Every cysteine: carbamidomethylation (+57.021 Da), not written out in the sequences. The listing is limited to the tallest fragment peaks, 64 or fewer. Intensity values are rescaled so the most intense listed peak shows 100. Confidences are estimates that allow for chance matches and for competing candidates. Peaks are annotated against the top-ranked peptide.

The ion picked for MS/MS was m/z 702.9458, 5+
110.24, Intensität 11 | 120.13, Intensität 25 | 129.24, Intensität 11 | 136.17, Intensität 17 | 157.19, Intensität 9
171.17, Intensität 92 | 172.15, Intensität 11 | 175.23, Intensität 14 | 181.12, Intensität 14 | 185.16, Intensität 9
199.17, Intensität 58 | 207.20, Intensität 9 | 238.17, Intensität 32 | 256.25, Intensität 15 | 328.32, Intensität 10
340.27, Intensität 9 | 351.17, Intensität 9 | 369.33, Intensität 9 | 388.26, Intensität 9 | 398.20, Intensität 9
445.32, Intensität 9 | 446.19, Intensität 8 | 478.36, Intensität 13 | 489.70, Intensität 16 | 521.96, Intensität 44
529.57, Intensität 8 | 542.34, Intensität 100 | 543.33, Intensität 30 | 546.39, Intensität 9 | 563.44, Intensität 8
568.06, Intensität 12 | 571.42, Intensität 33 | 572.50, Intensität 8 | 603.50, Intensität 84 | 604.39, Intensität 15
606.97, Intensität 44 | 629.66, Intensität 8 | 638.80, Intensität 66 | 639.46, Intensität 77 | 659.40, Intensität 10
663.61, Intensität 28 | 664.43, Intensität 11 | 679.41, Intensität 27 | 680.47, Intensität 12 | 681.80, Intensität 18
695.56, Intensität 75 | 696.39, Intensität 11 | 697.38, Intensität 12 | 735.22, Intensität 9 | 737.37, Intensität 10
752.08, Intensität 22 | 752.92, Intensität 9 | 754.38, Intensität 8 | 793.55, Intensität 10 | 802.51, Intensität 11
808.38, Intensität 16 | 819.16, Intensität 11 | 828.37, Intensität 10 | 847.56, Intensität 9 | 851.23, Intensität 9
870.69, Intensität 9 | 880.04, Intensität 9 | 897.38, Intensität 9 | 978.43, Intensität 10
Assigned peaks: 175.23 y1+ | 388.26 y4+ | 445.32 y5+ | 542.34 y6+ | 679.41 y7+ | 340.27 y7++ | 808.38 y8+ | 478.36 y9++ | 521.96 y10++ | 603.50 y11++ | 638.80 y12++ | 695.56 y13++ | 752.08 y14++ | 802.51 y15++ | 851.23 y16++ | 199.17 b2+ | 328.32 b3+ | 754.38 b13++ | 181.12 b2-H2O+ | 171.17 a2+ | 110.24 H immonium | 120.13 F immonium | 136.17 Y immonium | 543.33 y6+ isotope | 680.47 y7+ isotope
Proposed peptides:
- VVEGTQFECLKDTFVGPTLIAYSM(+15.99)EHPGAAAR | 0.99
Chemical formula: C155H240N40O49S2
Precursor error: -0.9 ppm
Backbone bonds with an ion: 17 of 31
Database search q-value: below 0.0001
Neutral mass: 3509.693 Da
Stretches of unproven order: G4-T13, F14-G16

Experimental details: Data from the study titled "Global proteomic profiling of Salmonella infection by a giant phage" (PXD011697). Experimental condition: organism: Salmonella enterica serovar Typhimurium; material: cells; medium: M9CA medium with glucose. Protease: trypsin. The data come from Orbitrap Fusion Lumos. MS2 resolution: low (0.5 m/z tolerance).